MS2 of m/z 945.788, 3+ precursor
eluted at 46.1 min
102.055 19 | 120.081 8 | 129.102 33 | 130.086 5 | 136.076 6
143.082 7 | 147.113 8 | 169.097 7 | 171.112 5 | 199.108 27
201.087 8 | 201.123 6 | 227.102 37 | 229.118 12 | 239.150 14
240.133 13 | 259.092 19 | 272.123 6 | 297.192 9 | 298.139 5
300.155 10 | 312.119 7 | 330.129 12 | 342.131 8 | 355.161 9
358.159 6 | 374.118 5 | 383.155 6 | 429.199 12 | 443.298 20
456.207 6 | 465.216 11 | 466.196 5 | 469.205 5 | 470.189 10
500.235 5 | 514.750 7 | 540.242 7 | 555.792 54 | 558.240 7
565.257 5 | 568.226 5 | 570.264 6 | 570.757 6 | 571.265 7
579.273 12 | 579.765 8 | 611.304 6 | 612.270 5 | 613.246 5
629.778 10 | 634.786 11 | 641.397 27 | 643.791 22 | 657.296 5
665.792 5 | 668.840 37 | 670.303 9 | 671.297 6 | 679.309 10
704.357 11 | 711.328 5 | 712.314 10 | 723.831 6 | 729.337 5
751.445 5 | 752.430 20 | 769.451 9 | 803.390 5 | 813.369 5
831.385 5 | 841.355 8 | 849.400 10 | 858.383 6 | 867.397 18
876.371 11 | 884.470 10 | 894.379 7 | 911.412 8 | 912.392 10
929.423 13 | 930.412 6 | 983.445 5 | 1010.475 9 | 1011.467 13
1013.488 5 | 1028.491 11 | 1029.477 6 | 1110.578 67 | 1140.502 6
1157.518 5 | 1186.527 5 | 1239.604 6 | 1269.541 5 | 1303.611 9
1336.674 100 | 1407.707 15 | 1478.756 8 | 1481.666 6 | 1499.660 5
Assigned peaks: 147.113 -> y(1) +K; 443.298 -> y(4) +PAK; 641.397 -> y(6) +PT; 769.451 -> y(7) +Q; 884.470 -> y(8) +D; 1110.578 -> y(10) +PE; 555.792 -> y(10)^2; 1239.604 -> y(11) +E; 1336.674 -> y(12) +P; 668.840 -> y(12)^2; 1407.707 -> y(13) +A; 704.357 -> y(13)^2; 1478.756 -> y(14) +A; 729.337 -> b(6); 858.383 -> b(7) +E; 929.423 -> b(8) +A; 465.216 -> b(8)^2; 1028.491 -> b(9) +V; 514.750 -> b(9)^2; 1157.518 -> b(10) +E; 579.273 -> b(10)^2; 643.791 -> b(11)^2 +E; 679.309 -> b(12)^2 +A; 1499.660 -> b(14) +AA; 129.102 -> y(1)-H2O; 130.086 -> y(1)-NH3; 751.445 -> y(7)-H2O; 752.430 -> y(7)-NH3; 611.304 -> y(11)-H2O^2; 239.150 -> b(2)-H2O; 240.133 -> b(2)-NH3; 120.081 -> b(2)-H2O^2; 355.161 -> b(3)-NH3; 612.270 -> b(5)-H2O; 613.246 -> b(5)-NH3; 711.328 -> b(6)-H2O; 712.314 -> b(6)-NH3; 841.355 -> b(7)-NH3; 911.412 -> b(8)-H2O; 912.392 -> b(8)-NH3; 456.207 -> b(8)-H2O^2; 1010.475 -> b(9)-H2O; 1011.467 -> b(9)-NH3; 1140.502 -> b(10)-NH3; 570.264 -> b(10)-H2O^2; 570.757 -> b(10)-NH3^2; 1269.541 -> b(11)-NH3; 634.786 -> b(11)-H2O^2; 670.303 -> b(12)-H2O^2; 1481.666 -> b(14)-H2O; 143.082 -> int AA; 169.097 -> int AP; 171.112 -> int AV; 199.108 -> int PT; 201.087 -> int EA; 201.123 -> int EV-CO; 227.102 -> int PE; 229.118 -> int EV; 259.092 -> int EE; 272.123 -> int EAA; 297.192 -> int PAK; 298.139 -> int APE; 300.155 -> int VEA; 312.119 -> int EEA-H2O; 330.129 -> int EEA; 342.131 -> int PED; 358.159 -> int EEV; 374.118 -> int DEE; 429.199 -> int EVEA; 470.189 -> int PEDQ; 568.226 -> int PEPED; 102.055 -> immonium E
Proposed peptide: QKDEEVEAVEEAAAPEPEDQPTPAKK (prob. 99%)
PTMs: none
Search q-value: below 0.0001
Observed mass: 2834.342 Da
Stretches of unproven order: Q1-V6, P17-E18, P21-T22, P23-K25

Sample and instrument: The sample derives from Drosophila melanogaster. Cleaved with trypsin. Instrument: Q Exactive; fragmentation: HCD.